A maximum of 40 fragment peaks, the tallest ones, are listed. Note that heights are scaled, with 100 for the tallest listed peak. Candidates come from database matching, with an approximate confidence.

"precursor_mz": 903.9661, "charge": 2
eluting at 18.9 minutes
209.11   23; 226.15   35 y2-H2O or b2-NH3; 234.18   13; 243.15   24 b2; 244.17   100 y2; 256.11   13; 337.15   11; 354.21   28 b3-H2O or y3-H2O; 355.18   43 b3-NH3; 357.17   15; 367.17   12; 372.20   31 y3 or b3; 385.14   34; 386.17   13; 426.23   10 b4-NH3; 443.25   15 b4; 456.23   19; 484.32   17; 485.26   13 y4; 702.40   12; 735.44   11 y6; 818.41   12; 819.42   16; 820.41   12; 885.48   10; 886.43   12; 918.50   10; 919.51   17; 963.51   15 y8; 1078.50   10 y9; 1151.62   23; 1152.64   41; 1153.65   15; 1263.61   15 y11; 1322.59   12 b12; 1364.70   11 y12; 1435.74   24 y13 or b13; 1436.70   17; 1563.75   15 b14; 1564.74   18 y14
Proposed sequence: NKEATGKDVESYLQPK - 0.99
Modified residues: none
Molecular formula: C78H127N21O28
Matched intensity: 54%
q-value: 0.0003
Protein: PIN2/TERF1-interacting telomerase inhibitor 1 (PINX1, Q96BK5)
Organism: Homo sapiens
Observed mass: 1805.918 Da
Stretches of unproven order: N1-K2, E3-A4, G6-K7, V9-E10, S11-Y12, L13-Q14, P15-K16

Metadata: The analysed material came from Homo sapiens. Conditions of this sample: strain: HEK293A; material: cells; genotype: co-transfected NTD-RRP1B and CTD-PP1g split TurboID; treatment: biotin labeling; time: 4 h biotin labeling; extract: streptavidin affinity purification, on-bead digestion. Protease: trypsin. Fragmentation: HCD; instrument: LTQ Orbitrap. MS2 resolution: low (0.5 m/z tolerance).